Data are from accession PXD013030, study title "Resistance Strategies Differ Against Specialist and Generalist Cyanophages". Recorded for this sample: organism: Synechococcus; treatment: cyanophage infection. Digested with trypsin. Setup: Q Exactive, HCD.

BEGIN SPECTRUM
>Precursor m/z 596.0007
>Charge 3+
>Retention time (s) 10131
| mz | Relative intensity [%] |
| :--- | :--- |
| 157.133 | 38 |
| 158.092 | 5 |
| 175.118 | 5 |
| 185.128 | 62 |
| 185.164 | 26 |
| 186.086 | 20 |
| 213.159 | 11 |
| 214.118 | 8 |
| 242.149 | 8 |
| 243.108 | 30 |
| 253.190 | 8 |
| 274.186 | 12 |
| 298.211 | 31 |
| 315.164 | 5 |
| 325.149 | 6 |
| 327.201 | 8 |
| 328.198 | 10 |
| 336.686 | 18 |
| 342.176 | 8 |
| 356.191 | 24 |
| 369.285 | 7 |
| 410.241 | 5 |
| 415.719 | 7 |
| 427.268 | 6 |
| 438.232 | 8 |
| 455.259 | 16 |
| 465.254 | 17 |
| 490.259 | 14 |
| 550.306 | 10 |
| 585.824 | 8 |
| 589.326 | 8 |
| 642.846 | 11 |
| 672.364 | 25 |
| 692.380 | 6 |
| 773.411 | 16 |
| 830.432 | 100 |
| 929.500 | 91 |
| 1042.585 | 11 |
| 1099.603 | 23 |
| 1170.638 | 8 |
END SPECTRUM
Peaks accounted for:
y1 +R 175.118
y2 +V 274.186
y4 +SE 490.259
y5 +V 589.326
b2 +IA 185.128
b3 +L 298.211
y1-NH3 158.092
y6-H2O 672.364
y6-H2O(2+) 336.686
a2 157.133
internal AGI 242.149
internal NAG 243.108
internal LVN 327.201
internal VNAG 342.176
internal NAGI 356.191
Hits: {"IALVNAGIVGM[Carbamidomethyl]TVSEVR": "very low, 25%"}
Observed mass: 1784.980 Da